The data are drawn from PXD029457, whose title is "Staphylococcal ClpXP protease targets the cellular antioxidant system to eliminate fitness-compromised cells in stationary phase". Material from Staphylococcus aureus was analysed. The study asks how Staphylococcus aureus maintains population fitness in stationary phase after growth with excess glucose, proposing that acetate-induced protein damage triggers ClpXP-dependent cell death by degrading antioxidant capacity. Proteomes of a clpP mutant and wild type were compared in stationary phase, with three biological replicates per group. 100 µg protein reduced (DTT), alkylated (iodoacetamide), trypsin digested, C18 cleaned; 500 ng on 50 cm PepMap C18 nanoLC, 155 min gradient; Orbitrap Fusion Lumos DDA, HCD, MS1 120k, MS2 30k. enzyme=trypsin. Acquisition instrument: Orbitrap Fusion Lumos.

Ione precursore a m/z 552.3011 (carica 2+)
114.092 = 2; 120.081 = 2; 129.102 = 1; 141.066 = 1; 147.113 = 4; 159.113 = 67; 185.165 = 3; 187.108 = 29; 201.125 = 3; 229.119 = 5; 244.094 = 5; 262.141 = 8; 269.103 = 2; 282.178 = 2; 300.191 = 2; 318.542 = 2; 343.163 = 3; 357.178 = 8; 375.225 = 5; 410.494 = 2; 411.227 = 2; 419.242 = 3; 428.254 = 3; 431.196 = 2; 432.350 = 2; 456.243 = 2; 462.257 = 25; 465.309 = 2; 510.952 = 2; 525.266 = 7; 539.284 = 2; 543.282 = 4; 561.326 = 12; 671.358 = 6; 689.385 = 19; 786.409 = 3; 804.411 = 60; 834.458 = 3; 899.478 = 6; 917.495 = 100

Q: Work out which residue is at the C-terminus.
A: K = lysine.

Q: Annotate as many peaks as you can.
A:
129.102	y1-H2O
147.113	y1
159.113	a2
187.108	b2
201.125	SI internal
229.119	LD internal
244.094	DQ internal
262.141	y2
282.178	b3-H2O
300.191	b3
343.163	DQV internal
357.178	LDQ internal
375.225	y3
428.254	QVSI internal
456.243	VLDQ internal
462.257	y4
525.266	b5-H2O
543.282	b5
561.326	y5
689.385	y6
804.411	y7
899.478	y8-H2O
917.495	y8

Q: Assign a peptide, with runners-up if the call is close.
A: SVLDQVSIDK - 0.99